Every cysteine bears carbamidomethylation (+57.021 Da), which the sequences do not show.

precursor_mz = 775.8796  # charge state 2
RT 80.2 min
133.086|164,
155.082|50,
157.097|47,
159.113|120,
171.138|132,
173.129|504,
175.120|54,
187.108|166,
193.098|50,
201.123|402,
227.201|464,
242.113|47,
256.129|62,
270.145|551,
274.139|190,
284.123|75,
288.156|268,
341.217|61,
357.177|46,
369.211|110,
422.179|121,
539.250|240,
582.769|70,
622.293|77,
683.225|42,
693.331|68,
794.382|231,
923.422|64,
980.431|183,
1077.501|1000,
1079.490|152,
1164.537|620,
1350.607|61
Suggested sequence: SLSVSPGETASISCR
Probability: 0.99
PTMs: only the fixed ones; Molecular formula: C62H107N19O25S; Monoisotopic mass: 1549.7406 Da; Explained intensity: 82%; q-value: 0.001; Measured neutral mass: 1549.745 Da; Termini: one end was not made by the enzyme; Order taken from the database: S1-L2, S11-I12, S13-C14
What each peak is:
ion	m/z
internal PG	155.08
internal SV-28	159.11
a2	173.13
y1	175.12
internal SV	187.11
b2	201.12
internal SPG	242.11
internal SVS-18	256.13
b3-18	270.15
internal SVS	274.14
internal PGE	284.12
b3	288.16
b4-18	369.21
y3	422.18
y10(2+)	539.25
y11(2+)	582.77
y5	622.29
y6	693.33
y7	794.38
y8	923.42
y9	980.43
y10	1077.50
y11	1164.54
y13	1350.61

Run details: The origin of the sample is Canis lupus familiaris. Sample conditions: material: serum; extract: SCX elution 100 mM NH4HCO3. Digestion enzyme: trypsin. Which instrument? Q Exactive.